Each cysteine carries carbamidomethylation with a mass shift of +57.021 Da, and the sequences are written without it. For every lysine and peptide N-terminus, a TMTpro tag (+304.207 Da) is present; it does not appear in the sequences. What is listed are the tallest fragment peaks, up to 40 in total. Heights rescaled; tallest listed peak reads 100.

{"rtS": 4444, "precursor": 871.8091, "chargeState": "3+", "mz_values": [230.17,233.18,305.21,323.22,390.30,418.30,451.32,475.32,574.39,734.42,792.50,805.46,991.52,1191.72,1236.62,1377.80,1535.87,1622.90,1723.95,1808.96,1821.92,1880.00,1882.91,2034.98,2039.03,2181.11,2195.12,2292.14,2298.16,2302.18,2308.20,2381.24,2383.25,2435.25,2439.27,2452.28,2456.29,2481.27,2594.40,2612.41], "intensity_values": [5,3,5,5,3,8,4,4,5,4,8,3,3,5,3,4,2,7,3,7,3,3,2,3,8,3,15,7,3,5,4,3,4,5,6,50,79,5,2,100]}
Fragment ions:
305.21 tag ion
390.30 a1
418.30 b1
451.32 y1
475.32 b2
574.39 b3
734.42 b4
792.50 y4
805.46 b5
991.52 b7
1191.72 y8
1236.62 b10
1377.80 y9
1535.87 y11
1622.90 y12
1808.96 y14
1821.92 b15
1880.00 y15
Best hit: LGVCAGESSAWGSVRPLMK (confident)
Calculated mass: 2612.4064 Da
Explained intensity: 20%
Bonds covered: 11 of 18
From protein: Polyisoprenoid diphosphate/phosphate phosphohydrolase PLPP6 (Plpp6, Q66H88)
Stretches of unproven order: G6-E7, S9-A10, G12-R15, P16-M18

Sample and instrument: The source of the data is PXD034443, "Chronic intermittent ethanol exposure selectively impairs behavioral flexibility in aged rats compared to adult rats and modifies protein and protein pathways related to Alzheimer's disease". The specimen is from Rattus norvegicus. Protein cleavage by trypsin. Instrument used: Q Exactive HF.